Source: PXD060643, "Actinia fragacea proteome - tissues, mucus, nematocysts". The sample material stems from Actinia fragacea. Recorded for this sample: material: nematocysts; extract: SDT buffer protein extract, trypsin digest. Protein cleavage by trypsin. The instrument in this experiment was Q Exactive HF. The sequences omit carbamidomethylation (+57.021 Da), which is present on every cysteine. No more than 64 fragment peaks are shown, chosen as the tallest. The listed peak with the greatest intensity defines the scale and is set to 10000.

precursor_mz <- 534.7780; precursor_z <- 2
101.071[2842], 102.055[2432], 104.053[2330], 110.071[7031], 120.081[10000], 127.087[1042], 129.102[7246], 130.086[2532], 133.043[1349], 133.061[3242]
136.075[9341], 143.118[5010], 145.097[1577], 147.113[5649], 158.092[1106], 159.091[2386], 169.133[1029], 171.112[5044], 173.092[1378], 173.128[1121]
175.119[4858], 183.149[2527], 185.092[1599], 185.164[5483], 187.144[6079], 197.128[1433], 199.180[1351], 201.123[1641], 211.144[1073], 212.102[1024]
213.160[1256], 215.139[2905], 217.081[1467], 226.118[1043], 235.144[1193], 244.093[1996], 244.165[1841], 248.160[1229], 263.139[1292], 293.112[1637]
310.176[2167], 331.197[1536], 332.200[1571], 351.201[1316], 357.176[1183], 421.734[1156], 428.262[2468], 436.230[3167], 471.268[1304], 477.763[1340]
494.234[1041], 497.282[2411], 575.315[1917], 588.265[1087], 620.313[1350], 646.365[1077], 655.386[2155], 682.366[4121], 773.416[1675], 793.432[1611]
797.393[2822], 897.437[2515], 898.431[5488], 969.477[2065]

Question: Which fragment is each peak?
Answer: 175.119 y1 +R; 436.230 y3 +FN; 682.366 y5 +FV; 797.393 y6 +D; 969.477 y8 +AT; 171.112 b2 +VA; 158.092 y1-NH3; 143.118 a2; 244.165 a3; 120.081 F immonium

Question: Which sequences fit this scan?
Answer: VATDFVFNR
Est. probability: 0.99

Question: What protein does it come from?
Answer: Bifunctional lysine-specific demethylase and histidyl-hydroxylase (LOC116305330, A0A6P8IYR4, Actinia tenebrosa), residues 343 to 351.

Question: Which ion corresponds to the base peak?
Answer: Ion: F immonium. m/z: 120.081. Corresponds to the immonium ion of phenylalanine.

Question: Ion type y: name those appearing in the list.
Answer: y1, y3, y5, y6 and y8.